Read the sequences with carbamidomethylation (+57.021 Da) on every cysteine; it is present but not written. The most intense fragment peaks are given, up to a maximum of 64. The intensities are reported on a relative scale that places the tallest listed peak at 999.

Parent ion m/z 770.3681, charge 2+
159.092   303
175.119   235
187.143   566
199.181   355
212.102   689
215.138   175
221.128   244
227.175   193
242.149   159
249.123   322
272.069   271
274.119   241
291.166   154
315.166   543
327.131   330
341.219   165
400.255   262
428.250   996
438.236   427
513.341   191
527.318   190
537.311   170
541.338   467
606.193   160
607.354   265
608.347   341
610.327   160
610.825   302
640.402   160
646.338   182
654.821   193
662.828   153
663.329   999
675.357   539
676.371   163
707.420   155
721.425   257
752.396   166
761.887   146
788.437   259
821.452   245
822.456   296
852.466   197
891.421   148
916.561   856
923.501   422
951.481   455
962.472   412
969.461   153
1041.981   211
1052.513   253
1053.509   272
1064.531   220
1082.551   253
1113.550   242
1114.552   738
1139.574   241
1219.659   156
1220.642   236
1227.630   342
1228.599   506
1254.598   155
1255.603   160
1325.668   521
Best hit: GDLDSEAMIAVFGSK
Estimated confidence: very likely
Modifications: none
Error: -4.6 ppm
Bonds covered: 9 of 14
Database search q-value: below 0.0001
Observed mass: 1538.722 Da
Peak labels:
- 291.166: y3
- 438.236: y4
- 537.311: y5
- 608.347: y6
- 721.425: y7
- 852.466: y8
- 923.501: y9
- 1139.574: y11
- 1254.598: y12
- 1255.603: y12 13C

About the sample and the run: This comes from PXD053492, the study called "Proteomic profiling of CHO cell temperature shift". In terms of species, the sample is from Cricetulus griseus. Cells were lysed in RIPA buffer with sonication, then digested with trypsin by semi-automated SP3. Peptides were separated by nano C18 reversed-phase LC with a 150 min gradient and analysed by Orbitrap DDA (top 20 HCD) in positive mode. Experimental condition: strain: CHO-K1 (monoclonal antibody producing); material: cells; medium: SFM-II; treatment: temperature shift to 31 °C. Proteins were proteolysed with trypsin. How were the spectra acquired? On Orbitrap Eclipse, using HCD.